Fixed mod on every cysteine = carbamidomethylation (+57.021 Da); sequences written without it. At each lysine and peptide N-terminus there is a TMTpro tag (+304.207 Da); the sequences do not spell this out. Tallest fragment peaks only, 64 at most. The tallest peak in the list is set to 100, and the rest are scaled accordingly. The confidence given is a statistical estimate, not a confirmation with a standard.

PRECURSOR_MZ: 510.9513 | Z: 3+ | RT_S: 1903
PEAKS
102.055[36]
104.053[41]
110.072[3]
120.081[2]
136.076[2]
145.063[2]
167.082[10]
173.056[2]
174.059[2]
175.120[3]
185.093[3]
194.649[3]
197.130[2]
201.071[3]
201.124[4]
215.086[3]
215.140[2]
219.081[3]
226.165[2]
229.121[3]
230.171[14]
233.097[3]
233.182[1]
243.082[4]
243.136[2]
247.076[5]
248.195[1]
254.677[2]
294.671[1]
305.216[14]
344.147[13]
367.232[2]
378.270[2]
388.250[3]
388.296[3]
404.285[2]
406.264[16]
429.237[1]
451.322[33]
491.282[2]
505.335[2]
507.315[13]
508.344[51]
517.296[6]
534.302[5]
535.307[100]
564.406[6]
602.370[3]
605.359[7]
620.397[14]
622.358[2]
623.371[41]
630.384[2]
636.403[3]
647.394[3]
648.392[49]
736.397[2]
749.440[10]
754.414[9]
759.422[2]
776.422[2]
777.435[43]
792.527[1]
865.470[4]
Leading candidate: TEIEMDGK (99%)
Explained intensity: 80%; Backbone bonds with an ion: 7 of 7; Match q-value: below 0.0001; Order not fixed by the main ion series: none
Peak identities:
102.055,imm E
104.053,imm M
145.063,DG-CO internal
173.056,DG internal
215.140,EI-CO internal
219.081,MD-CO internal
226.165,y1++
243.136,EI internal
247.076,MD internal
254.677,y2++
305.216,tag ion
378.270,a1
406.264,b1
451.322,y1
507.315,a2
508.344,y2
517.296,b2-H2O
535.307,b2
605.359,y3-H2O
620.397,a3
623.371,y3
630.384,b3-H2O
648.392,b3
736.397,y4-H2O
749.440,a4
754.414,y4
759.422,b4-H2O
777.435,b4

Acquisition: The sample under study is from Mus musculus. Conditions of this sample: material: medial prefrontal cortex. Digestion was done with trypsin. Instrument: Orbitrap Fusion Lumos.